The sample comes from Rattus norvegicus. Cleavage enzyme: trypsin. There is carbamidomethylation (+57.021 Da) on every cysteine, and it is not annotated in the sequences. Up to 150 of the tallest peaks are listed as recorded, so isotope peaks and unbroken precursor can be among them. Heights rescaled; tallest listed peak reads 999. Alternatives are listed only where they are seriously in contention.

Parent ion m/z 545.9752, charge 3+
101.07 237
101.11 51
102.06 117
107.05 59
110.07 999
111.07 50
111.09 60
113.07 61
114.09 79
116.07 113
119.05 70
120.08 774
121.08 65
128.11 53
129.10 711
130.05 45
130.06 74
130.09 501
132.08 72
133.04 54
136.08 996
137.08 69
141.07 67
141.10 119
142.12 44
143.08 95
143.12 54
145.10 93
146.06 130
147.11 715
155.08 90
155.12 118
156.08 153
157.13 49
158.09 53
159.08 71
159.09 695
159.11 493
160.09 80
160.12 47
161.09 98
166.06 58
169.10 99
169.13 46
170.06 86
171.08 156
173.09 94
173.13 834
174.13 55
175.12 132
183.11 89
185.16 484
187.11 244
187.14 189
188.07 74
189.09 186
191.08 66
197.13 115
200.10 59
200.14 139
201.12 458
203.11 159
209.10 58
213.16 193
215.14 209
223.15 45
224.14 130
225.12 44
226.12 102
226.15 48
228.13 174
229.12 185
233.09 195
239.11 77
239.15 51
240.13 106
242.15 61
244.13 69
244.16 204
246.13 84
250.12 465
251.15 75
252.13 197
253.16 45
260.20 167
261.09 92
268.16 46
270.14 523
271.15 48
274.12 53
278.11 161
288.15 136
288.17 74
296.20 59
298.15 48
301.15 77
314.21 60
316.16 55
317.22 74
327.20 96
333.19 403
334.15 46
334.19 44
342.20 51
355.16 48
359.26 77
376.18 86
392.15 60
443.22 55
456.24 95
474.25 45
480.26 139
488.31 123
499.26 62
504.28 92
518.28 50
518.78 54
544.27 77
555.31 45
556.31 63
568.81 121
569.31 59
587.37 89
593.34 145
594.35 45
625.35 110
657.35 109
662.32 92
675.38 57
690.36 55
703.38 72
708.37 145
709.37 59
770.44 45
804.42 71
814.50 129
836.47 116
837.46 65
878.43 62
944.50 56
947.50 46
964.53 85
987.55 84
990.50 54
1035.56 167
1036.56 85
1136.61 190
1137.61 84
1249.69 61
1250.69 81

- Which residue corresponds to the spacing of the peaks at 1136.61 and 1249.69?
  The residue mass of leucine or isoleucine (L/I) is 113.08, which matches the gap of 113.08.

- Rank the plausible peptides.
  #1 VSTVLTAQKDLFWK - 99%

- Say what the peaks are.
  immonium Q: 101.07
immonium K: 101.11
immonium F: 120.08
immonium F isotope: 121.08
y1-H2O: 129.10
y1-NH3: 130.09
y1: 147.11
immonium W: 159.09
a2: 159.11
immonium W isotope: 160.09
a2 isotope: 160.12
b2-H2O: 169.10
b2: 187.11
b3-H2O: 270.14
b3-H2O isotope: 271.15
b3: 288.15
internal TVL-H2O: 296.20
internal TAQ: 301.15
internal TVL: 314.21
y2-NH3: 316.16
y2: 333.19
y2 isotope: 334.19
internal DLF: 376.18
internal AQKD: 443.22
y7-NH3^2+: 474.25
y3: 480.26
internal KDLF: 504.28
y8^2+: 518.28
y8^2+ isotope: 518.78
y9^2+: 568.81
y9^2+ isotope: 569.31
y4: 593.34
y4 isotope: 594.35
y10^2+: 625.35
y5-H2O: 690.36
y5: 708.37
y5 isotope: 709.37
y6: 836.47
y6 isotope: 837.46
y7-NH3: 947.50
y7: 964.53
y8: 1035.56
y8 isotope: 1036.56
y9: 1136.61
y9 isotope: 1137.61
y10: 1249.69
y10 isotope: 1250.69

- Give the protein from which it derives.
  Serotransferrin (Tf, P12346), residues 616 to 629; number of other genes with the same peptide: 1.

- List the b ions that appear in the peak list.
  b2 and b3.

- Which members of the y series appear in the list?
  y1, y2, y3, y4, y5, y6, y7, y8, y9 and y10.